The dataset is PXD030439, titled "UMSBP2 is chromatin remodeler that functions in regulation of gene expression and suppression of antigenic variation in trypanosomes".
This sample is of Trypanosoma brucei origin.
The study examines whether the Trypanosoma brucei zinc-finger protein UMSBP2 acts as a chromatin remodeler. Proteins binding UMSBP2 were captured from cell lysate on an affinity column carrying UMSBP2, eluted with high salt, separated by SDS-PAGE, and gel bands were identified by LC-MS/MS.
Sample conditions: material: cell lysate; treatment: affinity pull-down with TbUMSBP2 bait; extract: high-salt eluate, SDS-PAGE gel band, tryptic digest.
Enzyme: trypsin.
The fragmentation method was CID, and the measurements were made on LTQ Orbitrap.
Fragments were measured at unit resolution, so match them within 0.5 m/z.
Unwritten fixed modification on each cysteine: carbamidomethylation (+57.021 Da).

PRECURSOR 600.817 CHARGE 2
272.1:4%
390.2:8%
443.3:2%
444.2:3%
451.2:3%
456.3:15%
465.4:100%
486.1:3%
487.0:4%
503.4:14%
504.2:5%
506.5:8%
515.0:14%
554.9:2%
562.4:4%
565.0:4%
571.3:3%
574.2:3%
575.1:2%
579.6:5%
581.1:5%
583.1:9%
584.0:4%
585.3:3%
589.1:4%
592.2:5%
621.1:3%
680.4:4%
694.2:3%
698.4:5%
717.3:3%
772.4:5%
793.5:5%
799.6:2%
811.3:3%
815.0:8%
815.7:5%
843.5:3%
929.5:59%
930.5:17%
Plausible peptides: {"GDVPDTLLNTR": "99%"}
Modifications: none
Formula: C50H85N15O19
Intensity explained: 70%
Backbone bonds with an ion: 5 of 10
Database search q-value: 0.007
Species: Trypanosoma brucei
Precursor neutral mass: 1199.619 Da
Peak assignments: y3 (390.2), y4 (503.4), y8 (929.5), y8^2+ (465.4), y9^2+ (515.0), b3 (272.1), b6 (585.3), b7 (698.4), b8 (811.3), y8-H2O^2+ (456.3), b7-H2O (680.4), y4 M+1 (504.2), y8 M+1 (930.5)